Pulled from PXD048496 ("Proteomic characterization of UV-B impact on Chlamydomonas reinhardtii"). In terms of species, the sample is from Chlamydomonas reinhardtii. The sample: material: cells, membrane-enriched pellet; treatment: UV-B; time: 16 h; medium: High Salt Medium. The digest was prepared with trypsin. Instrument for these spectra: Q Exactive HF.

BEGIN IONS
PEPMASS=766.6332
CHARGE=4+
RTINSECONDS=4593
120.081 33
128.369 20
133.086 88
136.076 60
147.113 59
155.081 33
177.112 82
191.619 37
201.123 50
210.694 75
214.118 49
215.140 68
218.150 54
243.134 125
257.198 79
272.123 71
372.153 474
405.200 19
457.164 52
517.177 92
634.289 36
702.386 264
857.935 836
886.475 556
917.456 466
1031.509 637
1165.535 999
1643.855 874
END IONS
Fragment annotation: y1 +K 147.113, y2 +A 218.150, y8 702.386, y11 +EAE 1031.509, y18 1643.855, y19^2 +A 857.935, b11 1165.535, b19^2 917.456, y2-NH3 201.123, int GP 155.081, int AAA 214.118, int EI-CO 215.140, int EI 243.134, int AAE 272.123
Best hit: KPEPAGPTEEEIAAAEAAAKAEAEAAEAAAAK
Confidence: good, 90%
PTMs: none
Share of listed intensity explained: 73%
Bond coverage: 8 of 31
From protein: NAD(P)-binding domain-containing protein (CHLRE_06g269050v5, A0A2K3DN68)
Species: Chlamydomonas reinhardtii
Precursor neutral mass: 3062.504 Da